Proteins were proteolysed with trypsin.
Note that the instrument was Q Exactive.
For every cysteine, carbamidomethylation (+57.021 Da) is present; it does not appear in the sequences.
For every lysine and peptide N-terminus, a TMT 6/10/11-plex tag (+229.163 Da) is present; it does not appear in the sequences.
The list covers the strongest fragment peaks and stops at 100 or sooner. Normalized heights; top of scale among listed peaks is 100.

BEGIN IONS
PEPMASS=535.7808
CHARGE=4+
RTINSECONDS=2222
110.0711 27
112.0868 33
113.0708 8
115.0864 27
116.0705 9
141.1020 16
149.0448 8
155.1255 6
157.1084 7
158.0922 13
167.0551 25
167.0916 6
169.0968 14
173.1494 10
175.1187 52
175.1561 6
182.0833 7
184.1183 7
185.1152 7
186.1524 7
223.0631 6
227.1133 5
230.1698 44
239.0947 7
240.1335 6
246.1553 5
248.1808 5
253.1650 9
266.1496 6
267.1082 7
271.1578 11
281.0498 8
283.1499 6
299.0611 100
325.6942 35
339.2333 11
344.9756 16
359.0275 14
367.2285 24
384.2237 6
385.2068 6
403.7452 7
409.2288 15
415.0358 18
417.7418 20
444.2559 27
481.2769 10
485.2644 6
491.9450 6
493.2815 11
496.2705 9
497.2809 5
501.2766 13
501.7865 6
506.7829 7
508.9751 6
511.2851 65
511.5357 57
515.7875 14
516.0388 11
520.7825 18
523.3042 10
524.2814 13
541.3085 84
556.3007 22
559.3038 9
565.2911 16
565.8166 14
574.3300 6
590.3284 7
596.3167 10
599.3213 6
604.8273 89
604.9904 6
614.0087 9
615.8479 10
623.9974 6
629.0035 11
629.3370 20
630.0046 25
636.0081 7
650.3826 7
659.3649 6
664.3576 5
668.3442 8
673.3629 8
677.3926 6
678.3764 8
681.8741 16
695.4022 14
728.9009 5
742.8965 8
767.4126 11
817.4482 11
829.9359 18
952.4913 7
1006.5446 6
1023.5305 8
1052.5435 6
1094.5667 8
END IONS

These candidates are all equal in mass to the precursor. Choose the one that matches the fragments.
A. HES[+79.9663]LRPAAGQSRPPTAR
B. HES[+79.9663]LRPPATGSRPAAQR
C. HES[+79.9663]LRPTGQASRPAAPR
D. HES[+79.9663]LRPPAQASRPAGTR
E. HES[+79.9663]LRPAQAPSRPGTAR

A, HES[+79.9663]LRPAAGQSRPPTAR. For the b and y ions, the match counts are 13 for A, 7 for B, 7 for C, 8 for D and 10 for E.

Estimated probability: 0.99
Annotated peaks: 110.0711 is immonium H; 112.0868 is immonium R-17; 141.1020 is internal PA-28; 157.1084 is y1-18; 158.0922 is y1-17; 169.0968 is internal PA; 175.1187 is y1; 184.1183 is b1^2+; 230.1698 is whole tag; 240.1335 is internal PAA; 246.1553 is y2; 271.1578 is y5^2+; 283.1499 is b3-98^2+; 339.2333 is a1; 367.2285 is b1; 417.7418 is b5-98^2+; 444.2559 is y4; 485.2644 is y9^2+; 493.2815 is y14^3+; 496.2705 is b2; 501.7865 is b7-98^2+; 511.2851 is prec-98^4+; 511.5357 is prec-98^4+ 13C; 520.7825 is y10^2+; 524.2814 is y5-17; 541.3085 is y5; 556.3007 is y11^2+; 565.2911 is b3-98; 565.8166 is b9-98^2+; 596.3167 is y12-17^2+; 604.8273 is y12^2+; 673.3629 is b11-98^2+; 678.3764 is b4-98; 767.4126 is y7-17; 952.4913 is y9-17; 1023.5305 is y10-17; 1094.5667 is y11-17